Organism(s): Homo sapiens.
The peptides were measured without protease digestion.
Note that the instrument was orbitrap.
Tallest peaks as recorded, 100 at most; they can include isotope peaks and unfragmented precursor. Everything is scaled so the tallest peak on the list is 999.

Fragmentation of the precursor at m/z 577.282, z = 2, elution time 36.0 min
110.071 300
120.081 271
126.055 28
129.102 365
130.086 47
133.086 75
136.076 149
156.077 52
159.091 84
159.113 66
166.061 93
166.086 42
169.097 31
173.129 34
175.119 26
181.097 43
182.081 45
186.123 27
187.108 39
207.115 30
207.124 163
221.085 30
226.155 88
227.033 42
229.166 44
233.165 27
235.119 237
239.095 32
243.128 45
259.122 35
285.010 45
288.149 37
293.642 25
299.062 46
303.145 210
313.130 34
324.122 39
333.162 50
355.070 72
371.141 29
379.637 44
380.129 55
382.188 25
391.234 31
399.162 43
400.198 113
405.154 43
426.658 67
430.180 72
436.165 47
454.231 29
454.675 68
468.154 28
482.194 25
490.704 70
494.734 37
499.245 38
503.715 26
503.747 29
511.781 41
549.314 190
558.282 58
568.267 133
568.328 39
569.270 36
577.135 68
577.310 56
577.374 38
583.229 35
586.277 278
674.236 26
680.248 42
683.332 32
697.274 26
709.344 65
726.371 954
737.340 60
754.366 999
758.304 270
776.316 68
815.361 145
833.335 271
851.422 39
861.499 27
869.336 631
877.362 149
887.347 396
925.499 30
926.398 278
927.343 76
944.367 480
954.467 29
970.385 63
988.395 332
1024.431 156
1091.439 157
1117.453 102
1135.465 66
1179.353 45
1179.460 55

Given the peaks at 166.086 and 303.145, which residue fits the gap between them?
Gap 137.059: histidine (H), residue mass 137.059.

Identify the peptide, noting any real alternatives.
* RMPNSPAPHF 99%

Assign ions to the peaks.
b7: 754.366
a7: 726.371
imm H: 110.071
b5: 586.277
imm F: 120.081
y2: 303.145
y3: 400.198
b7-NH3: 737.340
a5: 558.282
b6-H2O^2: 333.162
y1: 166.086
b8: 851.422
b4: 499.245
b2: 288.149
b6: 683.332
y3-H2O: 382.188
b5^2: 293.642

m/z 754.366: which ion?
The ion b7 accounts for m/z 754.366: the first 7 residues (RMPNSPA), charge 1+.